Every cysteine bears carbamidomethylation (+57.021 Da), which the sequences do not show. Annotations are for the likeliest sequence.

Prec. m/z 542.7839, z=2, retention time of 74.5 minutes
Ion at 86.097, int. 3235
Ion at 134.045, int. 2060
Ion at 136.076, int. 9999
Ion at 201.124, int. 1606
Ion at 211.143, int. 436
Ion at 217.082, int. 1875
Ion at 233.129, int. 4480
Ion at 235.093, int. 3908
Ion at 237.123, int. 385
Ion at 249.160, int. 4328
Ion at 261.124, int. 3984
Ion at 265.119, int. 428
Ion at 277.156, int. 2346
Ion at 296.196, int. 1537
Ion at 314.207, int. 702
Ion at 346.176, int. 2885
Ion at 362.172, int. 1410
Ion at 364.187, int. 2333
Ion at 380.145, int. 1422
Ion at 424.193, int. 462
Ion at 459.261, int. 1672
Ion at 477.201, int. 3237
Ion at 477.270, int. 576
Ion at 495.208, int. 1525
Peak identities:
134.045 y1 +D
235.093 y2 +T
495.208 y4 +PY
277.156 b2 +YL
364.187 b3 +S
477.270 b4 +L
217.082 y2-H2O
380.145 y3-H2O
477.201 y4-H2O
346.176 b3-H2O
459.261 b4-H2O
249.160 a2
201.124 internal LS
211.143 internal LP
233.129 internal PY-CO
237.123 internal YT-CO
261.124 internal PY
265.119 internal YT
296.196 internal LSL-H2O
314.207 internal LSL
362.172 internal PYT
86.097 imm. L/I
136.076 imm. Y
Assignment: YLSLLPYTD [99%]
PTMs: none
Molecular formula: C52H77N9O16
Calculated mass: 1083.5488 Da
Precursor error: +4.1 ppm
Intensity explained: 99%
Bond coverage: 6 of 8
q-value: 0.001
Precursor neutral mass: 1083.553 Da

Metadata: Proteins were proteolysed with trypsin. Fragmentation type: HCD.